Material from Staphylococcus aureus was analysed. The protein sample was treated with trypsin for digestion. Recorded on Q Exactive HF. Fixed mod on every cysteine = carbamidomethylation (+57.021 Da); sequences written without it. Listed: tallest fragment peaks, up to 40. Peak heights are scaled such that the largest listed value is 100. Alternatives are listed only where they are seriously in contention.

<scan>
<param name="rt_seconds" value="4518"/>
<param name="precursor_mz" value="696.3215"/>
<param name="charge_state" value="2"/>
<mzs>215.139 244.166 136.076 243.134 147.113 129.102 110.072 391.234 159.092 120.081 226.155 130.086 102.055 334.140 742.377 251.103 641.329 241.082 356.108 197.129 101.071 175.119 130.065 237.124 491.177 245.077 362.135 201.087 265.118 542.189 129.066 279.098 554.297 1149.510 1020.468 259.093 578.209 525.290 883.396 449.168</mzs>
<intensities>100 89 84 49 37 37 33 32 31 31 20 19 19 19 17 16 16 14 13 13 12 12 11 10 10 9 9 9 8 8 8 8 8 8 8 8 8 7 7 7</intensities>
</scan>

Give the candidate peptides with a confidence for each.
IEEDYTSYFPK
Confidence: 0.99

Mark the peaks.
102.06 -> imm. E, 120.08 -> imm. F, 129.10 -> y(1)-H2O, 130.09 -> y(1)-NH3, 136.08 -> imm. Y, 147.11 -> y(1), 215.14 -> a(2), 226.16 -> y(2)-H2O, 237.12 -> int. YT-CO, 241.08 -> int. EE-H2O, 243.13 -> b(2), 244.17 -> y(2), 245.08 -> int. ED, 251.10 -> int. SY, 259.09 -> int. EE, 265.12 -> int. YT, 279.10 -> int. DY, 391.23 -> y(3), 554.30 -> y(4), 641.33 -> y(5), 742.38 -> y(6), 1020.47 -> y(8), 1149.51 -> y(9)

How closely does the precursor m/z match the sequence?
Since the calculated m/z is 696.3219, the error works out to -0.6 ppm.

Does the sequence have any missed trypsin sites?
It has none.